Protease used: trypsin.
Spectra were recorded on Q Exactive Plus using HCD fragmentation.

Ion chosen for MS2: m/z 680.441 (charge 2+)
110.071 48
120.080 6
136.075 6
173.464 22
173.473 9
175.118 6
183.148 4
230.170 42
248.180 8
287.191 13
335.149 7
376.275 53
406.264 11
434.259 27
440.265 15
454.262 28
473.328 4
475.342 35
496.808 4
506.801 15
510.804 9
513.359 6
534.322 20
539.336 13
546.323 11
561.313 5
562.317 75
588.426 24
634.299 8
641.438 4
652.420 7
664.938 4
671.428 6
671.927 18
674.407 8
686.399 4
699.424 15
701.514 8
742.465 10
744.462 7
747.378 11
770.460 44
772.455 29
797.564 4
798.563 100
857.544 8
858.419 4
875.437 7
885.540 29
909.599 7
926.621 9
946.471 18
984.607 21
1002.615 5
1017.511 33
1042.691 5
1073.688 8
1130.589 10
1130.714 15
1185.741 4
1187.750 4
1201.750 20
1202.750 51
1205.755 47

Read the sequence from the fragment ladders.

The precursor is at m/z 680.441, its charge is 2+, and its neutral mass is 1358.867 Da.

y fragments, read from the C-terminus, starting with one water and one proton (19.018):
y1 376.275: +357.257 = K(+229.16)
y2 475.342: +99.067 = V
y3 588.426: +113.084 = L/I
y4 701.514: +113.088 = L/I
y5 798.563: +97.049 = P
y6 926.621: +128.058 = Q
y7 1073.688: +147.067 = F
What remains between the final y ion and the whole peptide (MH+)? 286.19 = G with the terminal +229.16

The b series goes from the N-terminus, and its starting value is a proton (1.007):
b1 287.191: +286.184 = G with the terminal +229.16
b2 434.259: +147.068 = F
b3 562.317: +128.058 = Q
b5 772.455: +210.138 = a gap, perhaps L/I + P
b6 885.540: +113.085 = L/I
b7 984.607: +99.067 = V
From the final b ion to the full peptide (MH+, water subtracted): 357.26 = K(+229.16)

Assigned peptide (tmt)-GFQPIIVK(tmt), theoretical mass 1358.869 Da. Caveat: nothing in these steps tells L from I.

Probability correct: 0.99
Matched peaks: {"376.275": "y1 +K(tmt)", "475.342": "y2 +V", "588.426": "y3 +I", "701.514": "y4 +I", "798.563": "y5 +P", "926.621": "y6 +Q", "1073.688": "y7 +F", "287.191": "b1 +(tmt)-G", "434.259": "b2 +F", "562.317": "b3 +Q", "772.455": "b5 +PI", "885.540": "b6 +I", "984.607": "b7 +V", "909.599": "y6-NH3", "406.264": "a2", "534.322": "a3", "744.462": "a5", "857.544": "a6", "671.927": "prec-NH3^2", "120.080": "immonium F", "230.170": "tag ion"}
Probable second peptide in the scan: (tmt)-ALVEGAHLAAQLGLEC(cam)R, charge 3, m/z 679.71; its peaks: y1 175.118, y2 335.149, b3 513.359, y5 634.299, b5 699.424, y6 747.378, b6 770.460, y7 875.437, y8 946.471, y9 1017.511, y10 1130.589